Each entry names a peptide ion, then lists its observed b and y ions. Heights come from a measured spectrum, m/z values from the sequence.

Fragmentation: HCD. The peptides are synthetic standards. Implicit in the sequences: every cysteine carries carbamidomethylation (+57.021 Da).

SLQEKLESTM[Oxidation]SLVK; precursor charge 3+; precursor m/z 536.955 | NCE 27
147.113   7 y1 / 201.123   34 b2 / 246.181   4 y2 / 297.170   1 y5 2+ / 329.182   4 b3 / 347.694   2 y6 2+ / 391.210   2 y7 2+ / 414.727   3 b7 2+
446.297   4 y4 / 458.243   4 b8 2+ / 512.273   1 y9 2+ / 576.321   9 y10 2+ / 586.320   2 b5 / 593.333   9 y5 / 625.800   1 b11 2+ / 640.842   27 y11 2+
694.380   6 y6 / 699.404   4 b6 / 704.871   100 y12 2+ / 761.413   4 y13 2+ / 781.412   20 y7 / 828.446   4 b7 / 910.455   12 y8 / 1023.539   7 y9
1151.634   2 y10

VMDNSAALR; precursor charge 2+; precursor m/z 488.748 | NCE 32
175.119   14 y1 / 231.116   9 b2 / 288.203   3 y2 / 346.143   4 b3 / 359.240   6 y3 / 430.277   9 y4 / 439.213   2 y8 2+ / 517.309   12 y5
631.352   30 y6 / 746.379   100 y7 / 877.420   32 y8

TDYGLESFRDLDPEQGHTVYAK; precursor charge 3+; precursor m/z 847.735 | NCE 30
147.113   27 y1 / 217.082   65 b2 / 218.150   24 y2 / 359.698   5 y6 2+ / 380.145   12 b3 / 381.213   32 y3 / 437.167   27 b4 / 452.238   6 y8 2+
480.282   11 y4 / 550.251   14 b5 / 565.285   100 y10 2+ / 581.329   18 y5 / 622.799   5 y11 2+ / 706.820   6 b12 2+ / 718.388   11 y6 / 775.410   29 y7
814.905   5 y14 2+ / 819.868   9 b14 2+ / 888.439   11 y15 2+ / 903.468   20 y8 / 912.408   10 b16 2+ / 931.955   27 y16 2+ / 996.477   39 y17 2+ / 1032.511   12 y9
1053.019   13 y18 2+ / 1069.495   6 b9 / 1081.529   61 y19 2+ / 1129.564   59 y10 / 1163.061   30 y20 2+ / 1220.574   4 y21 2+ / 1297.606   5 b11 / 1412.633   58 b12

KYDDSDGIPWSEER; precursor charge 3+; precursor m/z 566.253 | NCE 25
175.119   1 y1 / 304.162   3 y2 / 391.154   4 b7 2+ / 402.188   100 y6 2+ / 433.204   1 y3 / 496.222   1 b9 2+ / 520.236   16 y4 / 522.219   1 b4
609.251   1 b5 / 706.315   13 y5 / 724.278   3 b6 / 781.300   36 b7 / 803.368   52 y6 / 894.384   42 b8

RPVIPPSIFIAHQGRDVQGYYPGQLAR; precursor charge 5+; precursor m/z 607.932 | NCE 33
175.119   20 y1 / 246.156   10 y2 / 254.161   2 b2 / 282.187   3 b5 2+ / 321.190   60 y6 2+ / 353.230   17 b3 / 359.240   23 y3 / 402.722   3 y7 2+
430.771   2 b8 2+ / 466.314   46 b4 / 487.299   18 y4 / 504.305   6 b9 2+ / 544.320   49 y5 / 560.847   4 b10 2+ / 576.793   1 y10 2+ / 595.669   11 b16 3+
628.692   3 b17 3+ / 641.373   100 y6 / 664.896   2 b12 2+ / 671.378   21 b18 3+ / 690.385   71 b19 3+ / 726.040   2 y19 3+ / 728.925   3 b13 2+ / 744.739   20 b20 3+
747.451   6 b7 / 790.402   5 y14 2+ / 792.745   2 y21 3+ / 799.094   4 b21 3+ / 804.436   6 y7 / 825.096   6 y22 3+ / 850.452   4 b23 3+ / 854.432   5 y15 2+
857.447   14 y23 3+ / 860.535   11 b8 / 893.000   3 b16 2+ / 922.961   5 y16 2+ / 942.534   3 b17 2+ / 958.480   7 y17 2+ / 1007.604   7 b9 / 1015.022   2 y18 2+
1024.521   2 y9 / 1035.074   14 b19 2+ / 1116.605   9 b20 2+ / 1191.725   4 b11

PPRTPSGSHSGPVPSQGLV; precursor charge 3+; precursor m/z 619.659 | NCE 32
118.086   6 y1 / 231.170   6 y2 / 288.192   1 y3 / 351.214   1 b3 / 416.250   1 y4 / 459.233   3 b9 2+ / 502.749   5 b10 2+ / 531.260   11 b11 2+
579.786   8 b12 2+ / 600.335   7 y6 / 629.320   100 b13 2+ / 677.847   2 b14 2+ / 703.357   1 y15 2+ / 721.363   11 b15 2+ / 753.881   1 y16 2+ / 780.400   2 b8
785.392   10 b16 2+ / 813.903   87 b17 2+ / 870.445   10 b18 2+ / 917.459   4 b9 / 1004.491   1 b10 / 1061.512   2 b11 / 1257.633   6 b13

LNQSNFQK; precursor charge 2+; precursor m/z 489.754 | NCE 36
147.113   53 y1 / 228.134   58 b2 / 275.171   45 y2 / 356.193   9 b3 / 422.240   60 y3 / 536.283   42 y4 / 623.315   100 y5 / 704.336   2 b6
751.373   35 y6 / 865.416   59 y7

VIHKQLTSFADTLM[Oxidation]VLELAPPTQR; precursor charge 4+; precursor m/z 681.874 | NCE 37
175.119   29 y1 / 213.160   7 b2 / 299.669   22 y5 2+ / 350.219   7 b3 / 404.225   5 y3 / 501.278   23 y4 / 563.324   4 b10 2+ / 598.331   100 y5
620.838   7 b11 2+ / 669.368   34 y6 / 671.362   28 b12 2+ / 727.904   18 b13 2+ / 782.452   16 y7 / 792.426   6 y21 3+ / 801.421   24 b14 2+ / 850.956   15 b15 2+
907.498   6 b16 2+ / 911.495   27 y8 / 1024.579   7 y9

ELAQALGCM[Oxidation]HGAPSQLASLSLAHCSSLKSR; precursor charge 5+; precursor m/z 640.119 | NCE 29
175.119   14 y1 / 243.134   23 b2 / 262.151   6 y2 / 314.171   6 b3 / 339.201   2 y6 2+ / 386.873   1 y10 3+ / 415.884   4 y11 3+ / 419.216   2 y7 2+
442.230   4 b4 / 453.578   5 y12 3+ / 482.589   6 y13 3+ / 487.745   14 y8 2+ / 506.268   8 y14 3+ / 513.267   7 b5 / 523.264   15 y9 2+ / 543.963   4 y15 3+
564.252   6 b10 2+ / 579.806   17 y10 2+ / 623.322   69 y11 2+ / 626.351   8 b6 / 628.282   9 b12 2+ / 648.011   15 y18 3+ / 676.808   11 b13 2+ / 677.394   3 y6
679.864   25 y12 2+ / 720.324   8 b14 2+ / 723.380   100 y13 2+ / 758.899   86 y14 2+ / 784.353   10 b15 2+ / 815.441   22 y15 2+ / 837.425   11 y7 / 857.746   15 y24 3+
895.440   7 y25 3+ / 919.119   12 y26 3+ / 922.986   4 y17 2+ / 974.484   6 y8 / 1045.521   5 y9 / 1255.556   4 b12

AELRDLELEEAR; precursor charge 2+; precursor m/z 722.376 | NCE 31
175.119   14 y1 / 201.087   6 b2 / 246.156   36 y2 / 314.171   1 b3 / 375.199   9 y3 / 470.272   3 b4 / 504.241   3 y4 / 535.280   2 b9 2+
585.299   7 b5 / 599.801   1 b10 2+ / 617.325   12 y5 / 622.336   100 y10 2+ / 698.383   2 b6 / 746.368   6 y6 / 827.426   11 b7 / 859.452   11 y7
940.510   4 b8 / 974.479   13 y8 / 1069.552   13 b9 / 1198.595   26 b10 / 1269.632   5 b11

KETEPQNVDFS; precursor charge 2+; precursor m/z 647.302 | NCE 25
106.050   7 y1 / 253.118   56 y2 / 258.145   8 b2 / 357.177   2 b6 2+ / 359.193   6 b3 / 368.145   11 y3 / 414.198   18 b7 2+ / 463.733   14 b8 2+
467.214   3 y4 / 488.235   82 b4 / 521.246   28 b9 2+ / 581.257   6 y5 / 585.288   4 b5 / 594.780   38 b10 2+ / 713.346   18 b6 / 806.368   50 y7
827.389   27 b7 / 926.458   44 b8 / 1041.485   100 b9 / 1188.553   4 b10

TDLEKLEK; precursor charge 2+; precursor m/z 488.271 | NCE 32
147.113   41 y1 / 217.082   100 b2 / 259.171   1 y4 2+ / 276.155   17 y2 / 323.692   1 y5 2+ / 330.166   15 b3 / 380.234   62 y6 2+ / 389.239   32 y3
437.748   53 y7 2+ / 459.209   11 b4 / 517.334   43 y4 / 587.304   3 b5 / 646.377   62 y5 / 700.388   10 b6 / 759.461   88 y6 / 829.430   10 b7
874.488   30 y7

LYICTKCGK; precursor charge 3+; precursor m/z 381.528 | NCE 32
147.113   9 y1 / 204.134   9 y2 / 277.155   15 b2 / 297.157   2 y5 2+ / 364.165   66 y3 / 377.173   43 y6 2+ / 433.715   24 y7 2+ / 492.260   25 y4
515.246   4 y8 2+ / 593.308   48 y5 / 753.338   100 y6 / 866.422   9 y7